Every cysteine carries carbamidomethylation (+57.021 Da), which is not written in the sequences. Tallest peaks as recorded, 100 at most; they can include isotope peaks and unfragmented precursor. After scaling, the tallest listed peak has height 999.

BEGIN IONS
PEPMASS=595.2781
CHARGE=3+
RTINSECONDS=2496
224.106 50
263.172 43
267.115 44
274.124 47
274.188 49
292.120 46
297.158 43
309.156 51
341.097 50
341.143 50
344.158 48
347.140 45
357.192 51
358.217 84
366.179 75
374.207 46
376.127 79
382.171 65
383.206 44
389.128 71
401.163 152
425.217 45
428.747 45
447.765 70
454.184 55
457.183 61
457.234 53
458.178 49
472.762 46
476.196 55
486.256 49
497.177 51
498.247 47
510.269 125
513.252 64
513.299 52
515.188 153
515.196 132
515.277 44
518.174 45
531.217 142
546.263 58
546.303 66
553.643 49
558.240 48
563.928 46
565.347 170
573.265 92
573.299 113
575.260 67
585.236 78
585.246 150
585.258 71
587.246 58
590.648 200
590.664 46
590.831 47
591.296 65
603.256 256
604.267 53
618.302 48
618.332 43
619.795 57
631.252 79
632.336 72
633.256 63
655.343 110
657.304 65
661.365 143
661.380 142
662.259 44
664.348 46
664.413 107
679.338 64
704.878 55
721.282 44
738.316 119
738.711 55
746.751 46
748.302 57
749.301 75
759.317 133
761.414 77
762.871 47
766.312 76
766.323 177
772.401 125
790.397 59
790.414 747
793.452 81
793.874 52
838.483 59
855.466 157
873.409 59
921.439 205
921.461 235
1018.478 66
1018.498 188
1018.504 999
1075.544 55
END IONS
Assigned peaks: 347.140 = SCV internal, 376.127 = b3, 457.183 = b4-H2O, 458.178 = b4-NH3, 515.188 = b5-NH3, 518.174 = PMEC internal, 575.260 = a6, 585.246 = b6-H2O, 591.296 = y9++, 603.256 = b6, 618.302 = y10-NH3++, 661.365 = y5, 748.302 = b7-H2O, 749.301 = b7-NH3, 759.317 = PMECLQ internal, 766.323 = b7, 772.401 = y6-H2O, 790.414 = y6, 921.461 = y7, 1018.504 = y8
Candidate peptides:
1. QSCVGAYPMECLQIK, probability 0.90
Modified residues: only the fixed ones | Elemental formula: C75H122N20O24S3 | Calculated mass: 1782.8103 Da | Error: +1.2 ppm | Explained intensity: 39% | Bond coverage: 6 of 14 | Order not shown by the fragments: Q1-C3, V4-A6, C11-K15

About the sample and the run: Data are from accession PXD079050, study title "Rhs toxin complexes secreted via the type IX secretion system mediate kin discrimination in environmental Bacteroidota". The sample material stems from Chryseobacterium nematophagum. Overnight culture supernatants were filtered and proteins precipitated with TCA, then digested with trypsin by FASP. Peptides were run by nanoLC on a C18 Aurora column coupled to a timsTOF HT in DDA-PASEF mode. Sample details: material: culture supernatant (secreted proteins); genotype: wild type; time: overnight culture; extract: TCA precipitation. Proteolysis was carried out with trypsin. MS used: timsTOF HT.